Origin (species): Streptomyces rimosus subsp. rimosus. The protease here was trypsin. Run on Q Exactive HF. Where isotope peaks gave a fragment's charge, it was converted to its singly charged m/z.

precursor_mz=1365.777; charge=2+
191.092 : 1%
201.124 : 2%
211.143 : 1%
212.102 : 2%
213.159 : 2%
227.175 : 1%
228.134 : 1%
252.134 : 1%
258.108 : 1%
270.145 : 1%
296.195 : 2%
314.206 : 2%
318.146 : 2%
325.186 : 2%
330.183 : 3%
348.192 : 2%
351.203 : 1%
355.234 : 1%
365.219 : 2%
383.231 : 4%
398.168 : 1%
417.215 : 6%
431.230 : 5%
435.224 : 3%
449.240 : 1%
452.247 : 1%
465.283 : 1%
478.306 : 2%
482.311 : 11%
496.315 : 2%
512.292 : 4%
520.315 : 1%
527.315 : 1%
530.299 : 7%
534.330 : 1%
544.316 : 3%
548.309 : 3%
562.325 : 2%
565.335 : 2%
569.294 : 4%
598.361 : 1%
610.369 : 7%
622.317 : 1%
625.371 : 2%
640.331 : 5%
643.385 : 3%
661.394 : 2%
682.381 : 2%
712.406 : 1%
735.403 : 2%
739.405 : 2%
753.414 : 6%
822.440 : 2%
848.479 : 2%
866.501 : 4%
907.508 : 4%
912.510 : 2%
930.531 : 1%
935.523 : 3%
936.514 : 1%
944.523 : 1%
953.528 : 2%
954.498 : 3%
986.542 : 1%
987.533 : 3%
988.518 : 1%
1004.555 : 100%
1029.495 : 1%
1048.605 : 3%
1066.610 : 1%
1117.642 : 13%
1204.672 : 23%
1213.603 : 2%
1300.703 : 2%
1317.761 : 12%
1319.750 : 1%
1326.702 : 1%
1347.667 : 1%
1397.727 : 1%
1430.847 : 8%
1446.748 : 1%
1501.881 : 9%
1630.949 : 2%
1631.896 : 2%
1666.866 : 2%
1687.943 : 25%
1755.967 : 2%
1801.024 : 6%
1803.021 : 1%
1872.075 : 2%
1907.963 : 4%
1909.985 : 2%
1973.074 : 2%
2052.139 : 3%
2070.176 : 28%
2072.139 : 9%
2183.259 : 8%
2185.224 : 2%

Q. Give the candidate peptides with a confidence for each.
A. VTFSILPTALGEALLSLPPAEQPPLR
Match confidence: firm
Other contenders: none

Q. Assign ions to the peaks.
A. 482.311 [y4]; 610.369 [y5]; 739.405 [y6]; 907.508 [y8]; 1004.555 [y9]; 1117.642 [y10]; 1204.672 [y11]; 1317.761 [y12]; 1430.847 [y13]; 1501.881 [y14]; 1687.943 [y16]; 1801.024 [y17]; 1872.075 [y18]; 2070.176 [y20]; 2183.259 [y21]; 201.124 [b2]; 348.192 [b3]; 435.224 [b4]; 548.309 [b5]; 661.394 [b6]; 930.531 [b9]; 1300.703 [b13]; 465.283 [y4-NH3]; 986.542 [y9-H2O]; 987.533 [y9-NH3]; 2052.139 [y20-H2O]; 330.183 [b3-H2O]; 417.215 [b4-H2O]; 530.299 [b5-H2O]; 643.385 [b6-H2O]; 912.510 [b9-H2O]; 520.315 [a5]; 211.143 [internal-LP]; 227.175 [internal-IL]; 252.134 [internal-PTA-H2O]; 258.108 [internal-EQ]; 270.145 [internal-PTA]; 314.206 [internal-SIL]; 383.231 [internal-LPTA]; 449.240 [internal-TFSI]; 569.294 [internal-PTALGE]